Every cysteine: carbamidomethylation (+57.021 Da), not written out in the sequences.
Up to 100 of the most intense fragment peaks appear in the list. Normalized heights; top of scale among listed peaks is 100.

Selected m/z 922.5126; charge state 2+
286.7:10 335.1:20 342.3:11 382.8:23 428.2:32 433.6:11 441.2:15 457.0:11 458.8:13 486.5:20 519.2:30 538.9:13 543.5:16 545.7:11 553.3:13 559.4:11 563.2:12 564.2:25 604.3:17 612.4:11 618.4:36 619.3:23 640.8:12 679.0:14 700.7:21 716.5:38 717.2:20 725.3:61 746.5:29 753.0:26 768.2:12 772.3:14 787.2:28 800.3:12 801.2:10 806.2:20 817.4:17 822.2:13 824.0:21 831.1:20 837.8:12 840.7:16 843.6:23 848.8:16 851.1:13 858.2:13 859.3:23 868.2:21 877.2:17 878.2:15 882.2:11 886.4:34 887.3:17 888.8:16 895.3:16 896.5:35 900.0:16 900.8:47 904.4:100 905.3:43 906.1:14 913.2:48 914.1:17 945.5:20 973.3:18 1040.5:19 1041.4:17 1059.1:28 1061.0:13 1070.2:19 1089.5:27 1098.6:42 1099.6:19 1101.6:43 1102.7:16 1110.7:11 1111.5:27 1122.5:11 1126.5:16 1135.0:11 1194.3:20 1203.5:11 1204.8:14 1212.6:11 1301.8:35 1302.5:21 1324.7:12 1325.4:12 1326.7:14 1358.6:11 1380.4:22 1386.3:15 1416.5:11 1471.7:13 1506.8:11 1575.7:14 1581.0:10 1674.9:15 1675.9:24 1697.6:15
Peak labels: 335.1 -> y3+ +TSK, 519.2 -> y5+ +AL, 618.4 -> y6+ +V, 746.5 -> y7+ +Q, 1101.6 -> y10+ +QNL, 1301.8 -> y12+ +SI, 822.2 -> y15++ +LLD, 428.2 -> b4+, 1098.6 -> b10+, 612.4 -> b6-H2O+, 725.3 -> b7-H2O+, 913.2 -> p-H2O++, 1099.6 -> b10+ 13C, 1102.7 -> y10+ 13C
Ranking:
1. (+43.01)-SALLDSIQNLQVALTSK (confidence 0.85)
2. other (confidence 0.15)
Formula: C79H138N22O28; Theoretical neutral mass: 1843.0051 Da; Cleavages seen: 8 of 16; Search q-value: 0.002; Species: Mus musculus; Observed mass: 1843.011 Da; Order not fixed by the main ion series: S1-A2, S6-I7, Q8-L10, A13-L14, T15-K17

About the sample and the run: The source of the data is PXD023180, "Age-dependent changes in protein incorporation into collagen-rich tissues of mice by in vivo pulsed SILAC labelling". The origin of the sample is Mus musculus. Conditions of this sample: treatment: pulsed SILAC heavy lysine diet. Protease used: trypsin. Fragmentation method: CID. Fragment m/z values are accurate only to about 0.5.